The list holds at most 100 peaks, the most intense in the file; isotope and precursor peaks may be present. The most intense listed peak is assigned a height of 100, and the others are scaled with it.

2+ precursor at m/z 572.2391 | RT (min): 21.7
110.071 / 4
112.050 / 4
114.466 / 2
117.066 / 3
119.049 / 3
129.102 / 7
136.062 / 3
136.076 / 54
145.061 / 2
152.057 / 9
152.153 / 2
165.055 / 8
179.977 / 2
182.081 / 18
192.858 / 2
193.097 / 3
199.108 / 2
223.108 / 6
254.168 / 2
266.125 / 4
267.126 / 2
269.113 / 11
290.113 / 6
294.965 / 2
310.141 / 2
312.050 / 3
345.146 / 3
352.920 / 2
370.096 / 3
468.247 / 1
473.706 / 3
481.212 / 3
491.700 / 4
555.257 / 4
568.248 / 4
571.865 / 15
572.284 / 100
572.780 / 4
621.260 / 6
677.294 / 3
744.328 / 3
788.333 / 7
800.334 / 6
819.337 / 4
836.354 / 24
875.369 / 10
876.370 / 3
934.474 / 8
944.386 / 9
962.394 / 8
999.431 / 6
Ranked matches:
1) GSYSQHQSSY, probability 0.99
Modifications: none
Precursor mass error: +0.7 ppm
Intensity explained: 44%
Bonds covered: 6 of 9
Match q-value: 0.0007
From protein: Heterogeneous nuclear ribonucleoprotein A0 (HNRNPA0, Q13151)
Organism: Homo sapiens
Interpreted peaks: 182.081 y1, 269.113 y2, 621.260 y5, 836.354 y7, 145.061 b2, 788.333 b7, 875.369 b8, 962.394 b9, 491.700 y8-17^2, 290.113 b3-18, 944.386 b9-18, 117.066 a2, 266.125 internal-QH, 481.212 internal-SQHQ, 110.071 Imm-H, 136.076 Imm-Y, 267.126 internal-QH M+1, 876.370 b8 M+1

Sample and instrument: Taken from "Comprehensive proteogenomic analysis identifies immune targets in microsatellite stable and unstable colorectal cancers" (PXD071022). The sample was sourced from Homo sapiens. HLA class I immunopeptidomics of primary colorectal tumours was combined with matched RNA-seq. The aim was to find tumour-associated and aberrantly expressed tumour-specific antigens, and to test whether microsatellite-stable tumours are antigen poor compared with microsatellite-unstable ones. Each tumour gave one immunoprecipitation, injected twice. The sample: material: primary tumor tissue (sigmoid colon); clinical group: colon adenocarcinoma; extract: HLA class I peptides (W6/32 immunoprecipitation). No protease digestion was performed before the peptides were measured. Spectra were acquired on Orbitrap Ascend.